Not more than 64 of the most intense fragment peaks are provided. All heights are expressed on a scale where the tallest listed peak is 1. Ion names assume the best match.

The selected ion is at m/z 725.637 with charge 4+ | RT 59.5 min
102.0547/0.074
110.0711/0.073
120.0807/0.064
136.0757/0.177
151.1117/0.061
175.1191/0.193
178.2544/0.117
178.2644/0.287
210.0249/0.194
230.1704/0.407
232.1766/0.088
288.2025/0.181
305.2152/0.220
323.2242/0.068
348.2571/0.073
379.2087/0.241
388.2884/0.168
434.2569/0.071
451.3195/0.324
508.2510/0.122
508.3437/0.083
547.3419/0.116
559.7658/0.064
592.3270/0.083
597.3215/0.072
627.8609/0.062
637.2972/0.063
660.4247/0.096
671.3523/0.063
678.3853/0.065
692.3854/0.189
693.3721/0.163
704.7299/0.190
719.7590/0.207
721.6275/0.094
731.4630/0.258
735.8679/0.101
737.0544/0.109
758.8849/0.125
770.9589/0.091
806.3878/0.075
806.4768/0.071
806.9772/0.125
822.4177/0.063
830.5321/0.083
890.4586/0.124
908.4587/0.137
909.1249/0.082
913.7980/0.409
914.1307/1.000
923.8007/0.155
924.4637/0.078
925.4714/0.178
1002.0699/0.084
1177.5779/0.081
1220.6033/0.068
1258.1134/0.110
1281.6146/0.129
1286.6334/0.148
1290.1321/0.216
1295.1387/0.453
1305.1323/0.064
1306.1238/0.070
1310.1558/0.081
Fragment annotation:
* 379.21 = y3
* 305.22 = cleaved tag
* 175.12 = y1
* 692.39 = b7++
* 693.37 = b4
* 758.88 = y10++
* 508.25 = y4
* 592.33 = b3
* 102.05 = Imm-E
* 120.08 = Imm-F
* 637.30 = y5
* 822.42 = b5
* 627.86 = b6++
Best match: [+304.2071]-SAETEK[+304.2071]EMANMK[+304.2071]EEFGR
Confidence: very high, 99%
Modified residues: a TMTpro tag on the N-terminus, a TMTpro tag on K6 and a TMTpro tag on K12 | Formula: C105[13C]21H206N26[15N]6O40S2 | Protein: Myosin-6 (Myh6, Q02566) | Protein positions: 844-860 | Species: Mus musculus | Measured neutral mass: 2898.519 Da

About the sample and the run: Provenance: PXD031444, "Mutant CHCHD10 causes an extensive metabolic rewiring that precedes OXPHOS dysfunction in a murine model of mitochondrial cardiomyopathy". Species: Mus musculus. Recorded for this sample: material: heart. Enzyme used for proteolysis: trypsin. Instrument: Orbitrap Fusion Lumos, HCD.